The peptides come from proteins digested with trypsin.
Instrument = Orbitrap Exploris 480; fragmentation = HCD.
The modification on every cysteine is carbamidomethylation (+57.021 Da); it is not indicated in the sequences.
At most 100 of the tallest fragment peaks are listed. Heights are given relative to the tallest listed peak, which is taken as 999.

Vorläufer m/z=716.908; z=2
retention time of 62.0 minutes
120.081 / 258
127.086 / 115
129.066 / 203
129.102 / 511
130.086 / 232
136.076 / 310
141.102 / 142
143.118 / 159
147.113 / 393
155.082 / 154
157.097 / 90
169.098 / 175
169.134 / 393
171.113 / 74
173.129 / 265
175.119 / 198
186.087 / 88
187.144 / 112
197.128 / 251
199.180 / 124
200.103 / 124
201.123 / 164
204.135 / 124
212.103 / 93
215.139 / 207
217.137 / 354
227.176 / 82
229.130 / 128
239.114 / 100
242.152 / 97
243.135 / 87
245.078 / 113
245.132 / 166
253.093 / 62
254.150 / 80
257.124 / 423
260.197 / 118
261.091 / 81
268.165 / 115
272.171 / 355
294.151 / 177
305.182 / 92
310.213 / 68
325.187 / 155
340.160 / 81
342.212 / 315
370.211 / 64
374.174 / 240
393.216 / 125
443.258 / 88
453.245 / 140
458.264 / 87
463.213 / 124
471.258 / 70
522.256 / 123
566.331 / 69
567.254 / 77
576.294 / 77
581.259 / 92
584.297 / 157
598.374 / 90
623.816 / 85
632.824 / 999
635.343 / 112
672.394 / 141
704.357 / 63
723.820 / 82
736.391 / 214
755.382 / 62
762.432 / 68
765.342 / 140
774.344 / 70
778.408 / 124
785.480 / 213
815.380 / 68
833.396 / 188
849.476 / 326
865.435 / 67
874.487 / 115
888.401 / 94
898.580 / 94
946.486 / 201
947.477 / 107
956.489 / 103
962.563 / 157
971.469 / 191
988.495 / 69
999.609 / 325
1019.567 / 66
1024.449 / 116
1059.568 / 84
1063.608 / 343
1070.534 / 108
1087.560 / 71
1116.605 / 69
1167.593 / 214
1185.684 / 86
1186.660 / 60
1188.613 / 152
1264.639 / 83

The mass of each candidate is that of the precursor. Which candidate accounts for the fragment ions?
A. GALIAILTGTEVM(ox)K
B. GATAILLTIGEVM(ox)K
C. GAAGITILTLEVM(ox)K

The answer is C. b and y ion matches: 6 for A, 6 for B and 14 for C.

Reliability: 0.99
Annotated peaks: 129.102 y1-H2O, 257.124 b4, 147.113 y1, 1063.608 y9, 849.476 y7, 999.609 y9-CH4SO, 342.212 a5, 130.086 y1-NH3, 736.391 y6, 785.480 y7-CH4SO, 129.066 b2, 294.151 y2, 962.563 y8, 672.394 y6-CH4SO, 453.245 b6-H2O, 229.130 a4, 393.216 y3, 200.103 b3, 522.256 y4, 635.343 y5, 239.114 b4-H2O, 242.152 int(AGI), 458.264 y4-CH4SO, 471.258 b6, 566.331 b7-H2O, 370.211 b5